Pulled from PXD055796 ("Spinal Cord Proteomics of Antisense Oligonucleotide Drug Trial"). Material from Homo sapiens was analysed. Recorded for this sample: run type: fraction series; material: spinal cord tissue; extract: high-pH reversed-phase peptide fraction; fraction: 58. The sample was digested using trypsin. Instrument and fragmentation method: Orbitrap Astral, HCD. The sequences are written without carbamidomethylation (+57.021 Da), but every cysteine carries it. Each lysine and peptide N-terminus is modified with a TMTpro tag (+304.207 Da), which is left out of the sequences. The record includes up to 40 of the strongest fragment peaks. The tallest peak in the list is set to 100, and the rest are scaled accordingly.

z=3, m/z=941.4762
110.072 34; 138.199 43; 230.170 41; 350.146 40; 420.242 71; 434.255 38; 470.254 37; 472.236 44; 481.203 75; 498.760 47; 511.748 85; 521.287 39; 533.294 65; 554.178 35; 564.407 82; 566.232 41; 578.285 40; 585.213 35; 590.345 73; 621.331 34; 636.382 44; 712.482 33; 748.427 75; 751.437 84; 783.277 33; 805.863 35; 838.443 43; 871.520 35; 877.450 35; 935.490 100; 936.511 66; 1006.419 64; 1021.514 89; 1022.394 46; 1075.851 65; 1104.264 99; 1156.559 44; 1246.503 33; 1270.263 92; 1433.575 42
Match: N(+0.98)GLPDHTDPEDNEIVCFLK
Certainty: 0.60
Other contenders: something unlisted - 0.40
Explained peaks: 935.49 = prec-H2O^3 | 564.41 = y2 | 590.35 = b3 | 420.24 = b1 | 578.29 = b8^2 | 350.15 = internal-PDH | 470.25 = b6^2 | 585.21 = internal-PEDNE | 805.86 = b12^2 | 871.52 = y4 | 110.07 = immonium H